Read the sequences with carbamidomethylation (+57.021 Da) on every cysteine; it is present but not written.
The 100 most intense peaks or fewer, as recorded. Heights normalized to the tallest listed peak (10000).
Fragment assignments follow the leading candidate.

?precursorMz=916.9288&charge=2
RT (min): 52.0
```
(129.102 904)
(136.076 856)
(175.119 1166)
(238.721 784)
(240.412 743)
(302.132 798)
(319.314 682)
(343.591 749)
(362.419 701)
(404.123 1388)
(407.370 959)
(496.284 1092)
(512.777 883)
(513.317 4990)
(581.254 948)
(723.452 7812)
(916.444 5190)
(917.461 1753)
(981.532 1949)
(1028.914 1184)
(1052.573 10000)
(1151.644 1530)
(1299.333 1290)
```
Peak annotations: y1 +R 175.119, y4 +PQL 513.317, y6 +PI 723.452, y8 +EE 981.532, y9 +A 1052.573, y10 +V 1151.644, y4-NH3 496.284, internal-CEN 404.123, Y immonium 136.076
Ranked matches: {"DYCENVAEEPIPQLR": "fairly confident"}
Theoretical neutral mass: 1831.8411 Da
Precursor mass error: +1.1 ppm
Cleavages seen: 6 of 14
Organism: Apis mellifera
Order not fixed by the main ion series: D1-N5, P10-I11, P12-L14

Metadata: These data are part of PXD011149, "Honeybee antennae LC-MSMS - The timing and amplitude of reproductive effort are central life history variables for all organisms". Species of origin: Apis mellifera. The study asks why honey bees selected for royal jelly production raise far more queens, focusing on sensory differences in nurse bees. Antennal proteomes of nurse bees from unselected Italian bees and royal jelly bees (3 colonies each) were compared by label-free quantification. Protease for the digest: trypsin. Which instrument? Q Exactive.